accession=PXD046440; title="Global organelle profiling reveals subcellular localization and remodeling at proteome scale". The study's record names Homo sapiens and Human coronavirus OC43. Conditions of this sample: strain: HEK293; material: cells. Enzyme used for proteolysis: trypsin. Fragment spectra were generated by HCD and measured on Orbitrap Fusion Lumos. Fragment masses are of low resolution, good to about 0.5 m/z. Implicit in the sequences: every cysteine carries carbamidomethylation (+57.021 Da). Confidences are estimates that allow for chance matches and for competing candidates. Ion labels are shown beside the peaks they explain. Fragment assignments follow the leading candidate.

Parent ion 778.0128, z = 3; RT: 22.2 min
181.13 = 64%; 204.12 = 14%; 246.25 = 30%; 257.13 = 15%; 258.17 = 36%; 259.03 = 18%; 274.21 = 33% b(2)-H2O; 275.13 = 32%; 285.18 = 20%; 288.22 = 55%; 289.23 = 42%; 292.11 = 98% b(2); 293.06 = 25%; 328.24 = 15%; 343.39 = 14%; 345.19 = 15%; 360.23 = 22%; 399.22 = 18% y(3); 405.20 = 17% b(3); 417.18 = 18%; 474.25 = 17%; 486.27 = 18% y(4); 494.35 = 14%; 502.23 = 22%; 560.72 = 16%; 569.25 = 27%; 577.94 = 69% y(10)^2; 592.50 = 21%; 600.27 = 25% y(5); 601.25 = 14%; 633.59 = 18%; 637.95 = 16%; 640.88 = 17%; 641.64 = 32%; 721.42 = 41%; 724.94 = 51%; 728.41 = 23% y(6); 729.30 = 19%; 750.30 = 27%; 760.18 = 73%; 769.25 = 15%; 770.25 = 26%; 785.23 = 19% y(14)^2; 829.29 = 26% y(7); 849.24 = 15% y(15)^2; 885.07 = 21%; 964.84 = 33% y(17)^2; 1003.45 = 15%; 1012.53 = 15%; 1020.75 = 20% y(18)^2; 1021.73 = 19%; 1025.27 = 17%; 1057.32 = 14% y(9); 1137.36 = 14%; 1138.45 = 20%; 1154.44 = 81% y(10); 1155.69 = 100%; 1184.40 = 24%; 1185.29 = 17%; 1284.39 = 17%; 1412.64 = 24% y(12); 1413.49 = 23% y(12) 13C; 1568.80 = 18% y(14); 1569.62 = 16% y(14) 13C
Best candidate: YQLCAQGVEEPNNTQNSHDK - 0.99
Mods: only the fixed ones | Elemental formula: C95H146N30O37S | Calculated mass: 2331.0186 Da | Mass error: -0.9 ppm | Explained intensity: 33% | From protein: Serine-rich coiled-coil domain-containing protein 2 (CCSER2, Q9H7U1) | Protein positions: 72-91 | Species: Homo sapiens | Residues whose order the peaks leave open: Y1-Q2, C4-A5, G7-V8, H18-K20